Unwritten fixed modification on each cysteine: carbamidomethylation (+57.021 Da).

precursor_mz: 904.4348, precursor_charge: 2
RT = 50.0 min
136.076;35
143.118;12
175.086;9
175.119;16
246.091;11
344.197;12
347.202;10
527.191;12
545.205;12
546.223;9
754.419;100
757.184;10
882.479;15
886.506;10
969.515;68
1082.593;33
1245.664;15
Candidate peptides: {"ESMNTYLSQPNPVTAR": "high"}
PTMs: none
Explained intensity: 81%
Cleavages seen: 7 of 15
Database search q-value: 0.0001
Residues the ladder does not order: E1-T5, P10-V13, T14-A15
Fragment annotation:
Imm-Y: 136.076
y(1): 175.119
internal MN: 246.091
y(3): 347.202
b(5)-H2O: 545.205
y(7): 754.419
y(8): 882.479
y(9): 969.515
y(10): 1082.593
y(11): 1245.664

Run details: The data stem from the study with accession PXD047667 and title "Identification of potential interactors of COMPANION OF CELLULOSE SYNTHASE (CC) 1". Species: Arabidopsis thaliana. Sample conditions: material: seedlings; time: 10 days growth; medium: liquid half-strength Murashige and Skoog with 1% sucrose; extract: microsomal fraction, anti-GFP immunoprecipitation. Cleaved with trypsin. MS2 spectra: HCD, acquired on Q Exactive HF.